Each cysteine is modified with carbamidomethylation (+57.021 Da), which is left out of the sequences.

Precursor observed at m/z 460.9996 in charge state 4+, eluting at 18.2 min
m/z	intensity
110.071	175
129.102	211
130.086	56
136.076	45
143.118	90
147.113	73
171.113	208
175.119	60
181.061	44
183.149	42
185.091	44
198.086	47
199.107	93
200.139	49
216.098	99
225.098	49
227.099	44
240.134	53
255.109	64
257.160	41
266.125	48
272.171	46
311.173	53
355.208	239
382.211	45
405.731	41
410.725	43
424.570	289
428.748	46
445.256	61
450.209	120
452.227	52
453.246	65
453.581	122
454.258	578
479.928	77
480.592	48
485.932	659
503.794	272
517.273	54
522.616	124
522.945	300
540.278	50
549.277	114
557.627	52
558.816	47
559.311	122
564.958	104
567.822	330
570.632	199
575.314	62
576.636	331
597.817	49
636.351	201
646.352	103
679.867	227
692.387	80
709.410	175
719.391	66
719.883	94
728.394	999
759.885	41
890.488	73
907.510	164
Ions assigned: y1 +R 175.119; y2 +P 272.171; y6 709.410; y6++ 355.208; y7++ +T 405.731; y8 +P 907.510; y8++ 454.258; y9++ +V 503.794; y10++ +Q 567.822; y11++ +H 636.351; y11+++ 424.570; y12++ +S 679.867; y12+++ 453.581; y13++ +P 728.394; y13+++ 485.932; y15+++ +SQ 557.627; y16+++ +G 576.636; b2 +LG 171.113; y6-NH3 692.387; y8-NH3 890.488; y8-H2O++ 445.256; y10-H2O++ 558.816; y10-NH3++ 559.311; y13-H2O++ 719.391; y13-NH3++ 719.883; b3-H2O 240.134; a2 143.118; internal-PS 185.091; internal-SQ-H2O 198.086; internal-PT 199.107; internal-SQ 216.098; internal-SH 225.098; internal-HQ 266.125; internal-QPSH 450.209; internal-SHQV 452.227; internal-PSHQV 549.277; immonium H 110.071
Peptide candidates:
- LGSQPSHQVPTPSPRPR - secure, 99%
Monoisotopic mass: 1839.9704 Da | Explained intensity: 75% | Cleavages seen: 12 of 16 | Precursor neutral mass: 1839.969 Da

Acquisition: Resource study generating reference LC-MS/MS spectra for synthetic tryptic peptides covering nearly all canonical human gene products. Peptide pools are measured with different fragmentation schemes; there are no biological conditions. Experimental condition: run type: standard. Which fragmentation method? HCD. Source: synthetic peptides.